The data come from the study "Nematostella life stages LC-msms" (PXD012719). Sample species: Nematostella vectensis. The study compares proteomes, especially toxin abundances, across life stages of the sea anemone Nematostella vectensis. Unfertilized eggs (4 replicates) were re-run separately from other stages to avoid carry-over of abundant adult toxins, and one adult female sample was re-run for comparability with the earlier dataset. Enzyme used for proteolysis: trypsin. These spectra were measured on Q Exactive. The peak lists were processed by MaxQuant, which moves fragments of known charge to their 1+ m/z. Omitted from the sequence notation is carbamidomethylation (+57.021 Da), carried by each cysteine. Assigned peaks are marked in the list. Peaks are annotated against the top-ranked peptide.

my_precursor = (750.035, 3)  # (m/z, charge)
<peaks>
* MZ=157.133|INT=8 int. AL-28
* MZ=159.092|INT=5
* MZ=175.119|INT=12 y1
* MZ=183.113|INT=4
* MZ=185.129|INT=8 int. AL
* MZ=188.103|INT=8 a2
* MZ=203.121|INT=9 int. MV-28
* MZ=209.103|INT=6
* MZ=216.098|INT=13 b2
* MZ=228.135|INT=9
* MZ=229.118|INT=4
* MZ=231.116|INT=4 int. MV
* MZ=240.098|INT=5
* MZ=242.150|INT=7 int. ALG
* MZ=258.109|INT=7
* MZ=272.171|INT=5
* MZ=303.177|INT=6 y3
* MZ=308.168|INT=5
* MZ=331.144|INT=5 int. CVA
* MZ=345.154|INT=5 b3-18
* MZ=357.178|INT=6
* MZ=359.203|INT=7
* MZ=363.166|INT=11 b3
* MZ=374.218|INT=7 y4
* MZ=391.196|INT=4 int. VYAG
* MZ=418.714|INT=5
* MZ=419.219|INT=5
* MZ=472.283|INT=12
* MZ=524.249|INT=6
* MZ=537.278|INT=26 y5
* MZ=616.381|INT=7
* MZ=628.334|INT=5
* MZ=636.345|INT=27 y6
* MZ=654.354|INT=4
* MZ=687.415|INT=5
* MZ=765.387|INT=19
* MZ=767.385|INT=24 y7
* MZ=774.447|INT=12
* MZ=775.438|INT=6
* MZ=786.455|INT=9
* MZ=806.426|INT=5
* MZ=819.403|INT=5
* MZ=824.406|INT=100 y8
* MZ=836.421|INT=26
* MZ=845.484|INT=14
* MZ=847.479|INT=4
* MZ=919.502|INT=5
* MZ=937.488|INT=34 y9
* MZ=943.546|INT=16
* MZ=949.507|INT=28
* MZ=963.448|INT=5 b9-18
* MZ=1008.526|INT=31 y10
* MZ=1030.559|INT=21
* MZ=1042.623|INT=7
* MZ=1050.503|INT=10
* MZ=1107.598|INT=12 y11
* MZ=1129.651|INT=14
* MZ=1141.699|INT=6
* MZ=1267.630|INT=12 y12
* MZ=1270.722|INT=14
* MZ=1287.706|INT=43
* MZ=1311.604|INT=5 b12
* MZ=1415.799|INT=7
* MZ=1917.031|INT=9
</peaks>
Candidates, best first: {"NTFYSPASICVALGMVYAGAR": "almost certain, 99%"}
Share of listed intensity explained: 50%
Bonds covered: 13 of 20
Protein: Serpin domain-containing protein (NEMVEDRAFT_v1g122048, A7SKW7)
Position in protein: 16-36
Taxon: Nematostella vectensis
Measured neutral mass: 2247.083 Da
Residues the ladder does not order: N1-T2, Y4-I9, G19-A20